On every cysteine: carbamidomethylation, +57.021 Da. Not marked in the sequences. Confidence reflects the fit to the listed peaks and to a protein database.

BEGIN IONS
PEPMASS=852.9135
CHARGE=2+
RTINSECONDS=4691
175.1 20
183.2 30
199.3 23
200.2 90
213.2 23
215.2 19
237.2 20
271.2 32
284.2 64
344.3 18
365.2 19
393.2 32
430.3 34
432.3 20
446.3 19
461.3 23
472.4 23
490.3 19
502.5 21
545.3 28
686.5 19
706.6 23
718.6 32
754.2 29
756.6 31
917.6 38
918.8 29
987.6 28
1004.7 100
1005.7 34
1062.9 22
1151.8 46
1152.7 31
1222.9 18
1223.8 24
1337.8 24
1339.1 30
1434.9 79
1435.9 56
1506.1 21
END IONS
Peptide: AQAPDAFSGSDLDAALR
How sure: 99%
Mods: none | Calculated monoisotopic mass: 1703.8115 Da | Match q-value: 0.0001 | Protein: Isochorismatase-like domain-containing protein (DR_0947, Q9RVS5) | Protein positions: 56-72 | Taxon: Deinococcus radiodurans | Neutral mass: 1703.812 Da | Stretches of unproven order: A1-Q2, G9-L12, A14-L16
Labelled peaks: y1 175.1, b2-NH3 183.2, b2 200.2, b3 271.2, y4 430.3, y5 545.3, y9 917.6, y10-NH3 987.6, y10 1004.7, y10 13C 1005.7, y11 1151.8, y11 13C 1152.7, y12 1222.9, y13 1337.8, y14 1434.9, y14 13C 1435.9, y15 1506.1

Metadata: The protein sample was treated with trypsin for digestion. Fragmentation used: HCD. MS2 resolution: low (0.5 m/z tolerance).